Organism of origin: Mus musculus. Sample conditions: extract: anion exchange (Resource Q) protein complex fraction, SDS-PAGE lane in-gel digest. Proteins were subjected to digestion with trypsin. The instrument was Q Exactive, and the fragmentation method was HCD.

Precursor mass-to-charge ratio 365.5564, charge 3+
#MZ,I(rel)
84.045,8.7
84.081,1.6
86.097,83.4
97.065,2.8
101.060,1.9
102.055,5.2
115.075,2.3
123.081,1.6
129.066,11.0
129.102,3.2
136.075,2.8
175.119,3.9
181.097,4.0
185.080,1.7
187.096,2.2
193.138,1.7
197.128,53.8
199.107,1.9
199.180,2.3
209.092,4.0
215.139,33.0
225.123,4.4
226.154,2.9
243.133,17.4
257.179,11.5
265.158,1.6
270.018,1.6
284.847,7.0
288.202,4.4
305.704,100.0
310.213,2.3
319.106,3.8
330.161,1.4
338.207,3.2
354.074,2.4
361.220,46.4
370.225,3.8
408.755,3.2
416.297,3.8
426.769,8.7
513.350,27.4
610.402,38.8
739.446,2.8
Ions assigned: 84.045 = imm. E-H2O, 84.081 = imm. K-NH3, 86.097 = imm. L/I, 102.055 = a(1), 175.119 = y(1), 215.139 = a(2), 225.123 = b(2)-H2O, 226.154 = int PK, 243.133 = b(2), 257.179 = y(4) 2+, 284.847 = y(7) 3+, 288.202 = y(2), 305.704 = y(5) 2+, 338.207 = b(3)-H2O, 361.220 = y(6)-H2O 2+, 370.225 = y(6) 2+, 416.297 = y(3), 426.769 = y(7) 2+, 513.350 = y(4), 610.402 = y(5), 739.446 = y(6)
Call: EIIEPPKIR
Posterior probability: 99%
Elemental formula: C50H87N13O14
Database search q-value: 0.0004
Taxon: Mus musculus
Residues whose order the peaks leave open: E1-I2